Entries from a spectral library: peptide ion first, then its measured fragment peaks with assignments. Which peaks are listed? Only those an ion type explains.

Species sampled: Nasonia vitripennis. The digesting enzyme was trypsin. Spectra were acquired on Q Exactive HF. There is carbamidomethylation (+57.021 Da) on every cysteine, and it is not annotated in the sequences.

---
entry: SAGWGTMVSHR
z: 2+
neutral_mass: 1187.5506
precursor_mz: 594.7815
masses: [110.0714,131.0813,158.0918,159.0761,159.0914,175.1187,216.0952,312.1776,374.1810,394.1955,399.2077,402.1760,478.7236,498.2809,506.7403,515.7445,551.2652,629.3175,730.3621,769.3804,787.3865,973.4633,1030.4888]
heights: [477,301,165,289,638,390,91,64,211,72,261,65,125,174,71,199,67,200,285,87,999,92,166]
ann: ["imm(H)","a2","y1-NH3","b2","imm(W)","y1","b3","y2","a4","y7++","y3","b4","y8-NH3++","y4","y9-H2O++","y9++","y10++","y5","y6","y7-H2O","y7","y8","y9"]
ID confidence: confident

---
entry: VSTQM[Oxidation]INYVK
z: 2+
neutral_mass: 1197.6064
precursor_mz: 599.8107
masses: [84.0448,84.0813,86.0969,101.0714,129.1021,130.0861,136.0757,147.1124,159.1124,187.1074,246.1810,464.1793,506.7563,523.2847,636.3736,783.4023,911.4622,948.5128,1012.5015,1035.5397]
heights: [310,575,543,94,999,495,688,757,217,110,94,64,72,85,151,265,111,78,108,63]
ann: ["imm(Q-NH3)","imm(K-NH3)","imm(L/I)","imm(Q)","y1-H2O","y1-NH3","imm(Y)","y1","a2","b2","y2","int. STQM[Oxidation]","y8++","y4","y5","y6","y7","y8-CH4SO","y8","y9-CH4SO"]
ID confidence: confident